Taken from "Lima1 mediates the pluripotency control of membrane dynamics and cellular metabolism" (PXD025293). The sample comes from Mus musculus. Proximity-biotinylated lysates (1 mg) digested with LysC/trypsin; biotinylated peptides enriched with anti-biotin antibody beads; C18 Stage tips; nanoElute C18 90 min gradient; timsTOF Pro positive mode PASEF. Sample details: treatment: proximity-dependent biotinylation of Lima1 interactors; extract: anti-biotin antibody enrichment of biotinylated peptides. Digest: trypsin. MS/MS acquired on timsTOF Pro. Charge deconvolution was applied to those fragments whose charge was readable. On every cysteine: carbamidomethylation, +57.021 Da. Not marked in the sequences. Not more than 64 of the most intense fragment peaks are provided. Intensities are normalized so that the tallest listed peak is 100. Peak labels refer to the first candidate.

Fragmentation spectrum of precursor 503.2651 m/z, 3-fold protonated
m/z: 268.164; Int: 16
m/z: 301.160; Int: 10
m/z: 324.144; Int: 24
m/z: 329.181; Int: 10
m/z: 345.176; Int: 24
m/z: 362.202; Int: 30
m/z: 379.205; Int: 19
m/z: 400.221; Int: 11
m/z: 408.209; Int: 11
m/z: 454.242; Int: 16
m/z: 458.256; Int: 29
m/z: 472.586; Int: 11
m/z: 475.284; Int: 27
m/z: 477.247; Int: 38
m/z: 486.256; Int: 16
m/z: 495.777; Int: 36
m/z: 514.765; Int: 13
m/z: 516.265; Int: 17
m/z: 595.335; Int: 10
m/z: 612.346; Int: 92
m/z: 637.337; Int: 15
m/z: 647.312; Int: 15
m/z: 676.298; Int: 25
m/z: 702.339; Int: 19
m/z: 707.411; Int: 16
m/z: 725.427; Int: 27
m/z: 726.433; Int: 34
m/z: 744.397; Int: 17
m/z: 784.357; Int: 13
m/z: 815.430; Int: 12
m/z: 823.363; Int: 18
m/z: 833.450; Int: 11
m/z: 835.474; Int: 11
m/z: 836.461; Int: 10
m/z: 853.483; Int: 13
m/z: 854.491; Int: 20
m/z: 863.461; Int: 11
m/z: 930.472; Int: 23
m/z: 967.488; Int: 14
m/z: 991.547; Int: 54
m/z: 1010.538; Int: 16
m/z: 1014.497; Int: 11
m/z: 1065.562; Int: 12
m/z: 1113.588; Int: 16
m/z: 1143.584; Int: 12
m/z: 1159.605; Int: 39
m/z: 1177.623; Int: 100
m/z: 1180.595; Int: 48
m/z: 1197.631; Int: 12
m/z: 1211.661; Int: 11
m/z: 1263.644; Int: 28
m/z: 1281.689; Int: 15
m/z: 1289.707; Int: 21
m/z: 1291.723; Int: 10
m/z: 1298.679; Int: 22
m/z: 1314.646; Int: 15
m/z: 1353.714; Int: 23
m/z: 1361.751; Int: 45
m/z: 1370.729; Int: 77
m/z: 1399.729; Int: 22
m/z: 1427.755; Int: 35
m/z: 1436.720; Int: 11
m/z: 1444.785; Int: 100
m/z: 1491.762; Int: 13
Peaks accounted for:
m/z 612.346: y5
m/z 1159.605: y9-NH3
m/z 495.777: y8++
m/z 362.202: y3
m/z 458.256: y4-NH3
m/z 475.284: y4
m/z 725.427: y6
m/z 345.176: y3-NH3
m/z 1289.707: y10
m/z 379.205: internal-HQL
m/z 516.265: internal-HQLH
m/z 707.411: y6-H2O
m/z 454.242: b4-CH4SO
m/z 268.164: b3-CH4SO
m/z 853.483: y7
m/z 835.474: y7-H2O
m/z 836.461: y7-NH3
m/z 329.181: internal-INT
Possible peptides:
1. M[Oxidation]ALWHQLHINTK (prob. 99%)
Calculated monoisotopic mass: 1506.7766 Da | Precursor error: -2.0 ppm | Intensity explained: 29% | Protein: Microtubule-actin cross-linking factor 1, isoforms 1/2/3/4 (Macf1, Q9QXZ0) | Location: 944-955 | Neutral mass: 1506.773 Da | Peptide ends: one end was not made by the enzyme | Residues the ladder does not order: M1-A2, L3-W4, N10-K12